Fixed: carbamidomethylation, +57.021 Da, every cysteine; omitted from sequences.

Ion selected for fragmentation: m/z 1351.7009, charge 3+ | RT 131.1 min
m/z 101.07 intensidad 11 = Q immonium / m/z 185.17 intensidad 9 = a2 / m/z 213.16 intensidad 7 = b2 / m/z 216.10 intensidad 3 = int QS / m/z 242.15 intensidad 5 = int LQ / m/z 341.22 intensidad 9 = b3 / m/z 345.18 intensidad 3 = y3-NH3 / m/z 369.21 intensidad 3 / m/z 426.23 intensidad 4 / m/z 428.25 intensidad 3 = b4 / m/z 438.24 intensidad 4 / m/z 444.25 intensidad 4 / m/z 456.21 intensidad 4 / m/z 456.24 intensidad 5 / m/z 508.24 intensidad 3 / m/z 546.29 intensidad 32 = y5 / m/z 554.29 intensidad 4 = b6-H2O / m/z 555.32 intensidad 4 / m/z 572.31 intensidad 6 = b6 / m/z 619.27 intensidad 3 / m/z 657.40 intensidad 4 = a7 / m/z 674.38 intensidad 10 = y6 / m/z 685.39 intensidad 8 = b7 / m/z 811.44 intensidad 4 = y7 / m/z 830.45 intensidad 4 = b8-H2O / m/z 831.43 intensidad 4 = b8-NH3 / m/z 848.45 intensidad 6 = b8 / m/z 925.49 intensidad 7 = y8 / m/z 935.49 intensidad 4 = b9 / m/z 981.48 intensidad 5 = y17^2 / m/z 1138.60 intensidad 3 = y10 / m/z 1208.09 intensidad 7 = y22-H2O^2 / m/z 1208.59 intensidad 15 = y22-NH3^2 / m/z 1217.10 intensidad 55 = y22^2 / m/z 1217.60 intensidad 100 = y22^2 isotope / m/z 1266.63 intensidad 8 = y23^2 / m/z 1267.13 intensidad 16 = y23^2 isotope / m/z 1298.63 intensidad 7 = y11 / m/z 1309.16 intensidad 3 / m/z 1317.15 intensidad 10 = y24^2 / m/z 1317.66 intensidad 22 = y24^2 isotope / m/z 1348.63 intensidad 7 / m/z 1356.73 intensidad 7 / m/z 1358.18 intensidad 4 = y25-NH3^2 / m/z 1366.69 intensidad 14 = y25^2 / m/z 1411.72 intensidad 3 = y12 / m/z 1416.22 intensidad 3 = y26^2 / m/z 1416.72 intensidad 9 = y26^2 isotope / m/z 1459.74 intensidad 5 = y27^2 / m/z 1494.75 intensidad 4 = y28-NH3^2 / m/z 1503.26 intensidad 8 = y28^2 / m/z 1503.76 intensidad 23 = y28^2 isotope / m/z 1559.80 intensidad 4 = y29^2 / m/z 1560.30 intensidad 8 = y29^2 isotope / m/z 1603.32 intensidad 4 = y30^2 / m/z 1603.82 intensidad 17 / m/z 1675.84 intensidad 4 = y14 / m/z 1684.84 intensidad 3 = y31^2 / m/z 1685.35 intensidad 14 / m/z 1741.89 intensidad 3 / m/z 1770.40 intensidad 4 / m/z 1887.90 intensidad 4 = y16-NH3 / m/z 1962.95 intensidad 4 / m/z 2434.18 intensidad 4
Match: VLQSSGLYSLSSVVTVPSSSLGTQTYICNVNHKPSNTK [secure]
Modifications: only the fixed ones
Molecular formula: C175H286N48O60S
Theoretical neutral mass: 4052.0525 Da
Precursor mass error: +7.0 ppm
Cleavages seen: 23 of 37

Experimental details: The sample was taken from Homo sapiens. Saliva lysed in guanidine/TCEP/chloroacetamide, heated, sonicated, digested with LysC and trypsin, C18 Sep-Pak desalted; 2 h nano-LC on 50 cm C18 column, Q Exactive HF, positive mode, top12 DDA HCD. Frag. method: HCD.